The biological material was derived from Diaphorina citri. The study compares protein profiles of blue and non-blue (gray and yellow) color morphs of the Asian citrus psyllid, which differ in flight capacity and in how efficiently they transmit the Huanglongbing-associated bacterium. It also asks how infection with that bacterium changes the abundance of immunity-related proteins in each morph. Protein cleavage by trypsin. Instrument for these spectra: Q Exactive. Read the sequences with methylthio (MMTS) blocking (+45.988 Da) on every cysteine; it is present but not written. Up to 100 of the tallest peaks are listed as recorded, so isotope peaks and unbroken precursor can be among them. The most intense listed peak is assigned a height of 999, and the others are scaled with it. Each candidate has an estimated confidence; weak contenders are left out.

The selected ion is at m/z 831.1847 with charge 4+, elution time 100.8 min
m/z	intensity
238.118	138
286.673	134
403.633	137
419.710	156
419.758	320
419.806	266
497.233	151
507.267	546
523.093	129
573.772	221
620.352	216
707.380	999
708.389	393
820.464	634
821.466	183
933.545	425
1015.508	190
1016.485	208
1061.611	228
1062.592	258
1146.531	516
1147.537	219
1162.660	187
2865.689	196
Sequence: LVTDKEVDDMLAEATGPINFTQLLSLFANR (high, 90%)
Calculated monoisotopic mass: 3320.6962 Da
Share of listed intensity explained: 70%
Backbone bonds with an ion: 9 of 29
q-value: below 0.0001
Residues whose order the peaks leave open: L1-D9, L11-F20, F27-R30
Peak labels: y4 at 507.267 | b10^2+ at 573.772 | y5 at 620.352 | y6 at 707.380 | y6 isotope at 708.389 | y7 at 820.464 | y7 isotope at 821.466 | y8 at 933.545 | b9 at 1015.508 | y9 at 1061.611 | b10 at 1146.531 | b10 isotope at 1147.537 | y10 at 1162.660